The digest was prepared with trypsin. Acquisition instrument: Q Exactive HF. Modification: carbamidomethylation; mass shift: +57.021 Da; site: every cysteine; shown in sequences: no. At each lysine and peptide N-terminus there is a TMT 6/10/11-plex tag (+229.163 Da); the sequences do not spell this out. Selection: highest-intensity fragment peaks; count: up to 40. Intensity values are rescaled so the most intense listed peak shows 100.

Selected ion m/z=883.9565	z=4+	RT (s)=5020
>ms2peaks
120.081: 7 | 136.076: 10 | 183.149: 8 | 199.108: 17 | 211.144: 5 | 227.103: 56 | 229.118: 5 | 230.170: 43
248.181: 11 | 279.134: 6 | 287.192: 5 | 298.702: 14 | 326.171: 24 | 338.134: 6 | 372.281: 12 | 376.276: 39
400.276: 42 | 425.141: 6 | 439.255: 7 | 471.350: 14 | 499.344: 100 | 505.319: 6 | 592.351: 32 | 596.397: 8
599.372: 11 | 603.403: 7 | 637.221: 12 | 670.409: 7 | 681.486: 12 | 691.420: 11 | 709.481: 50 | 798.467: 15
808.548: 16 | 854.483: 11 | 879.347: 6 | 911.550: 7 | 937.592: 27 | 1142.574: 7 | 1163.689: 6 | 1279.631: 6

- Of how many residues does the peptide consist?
  27 residues.

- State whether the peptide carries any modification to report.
  No modifications to list.

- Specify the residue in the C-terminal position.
  K, that is, lysine.

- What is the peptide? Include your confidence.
  GLVPIVEPEVLPDGDHDLEHCQYVSEK (very high)

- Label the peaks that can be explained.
  * 499.344 = b(3)
* 227.103 = int(EP)
* 709.481 = b(5)
* 230.170 = intact tag
* 400.276 = b(2)
* 376.276 = y(1)
* 592.351 = y(3)
* 937.592 = b(7)
* 326.171 = int(VEP)
* 199.108 = int(EP-CO)
* 808.548 = b(6)
* 471.350 = a(3)
* 637.221 = int(PDGDHD)
* 681.486 = a(5)
* 372.281 = a(2)
* 691.420 = y(4)
* 854.483 = y(5)
* 136.076 = imm(Y)
* 183.149 = int(PI-CO)
* 596.397 = b(4)
* 1142.574 = y(7)
* 439.255 = int(PIVE)
* 1279.631 = y(8)
* 1163.689 = b(9)
* 505.319 = y(2)
* 425.141 = int(DGDH)
* 211.144 = int(PI)
* 287.192 = b(1)
* 229.118 = int(VE)

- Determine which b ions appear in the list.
  b1, b2, b3, b4, b5, b6, b7 and b9.

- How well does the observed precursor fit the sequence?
  Error +0.2 ppm vs. calculated m/z 883.9563.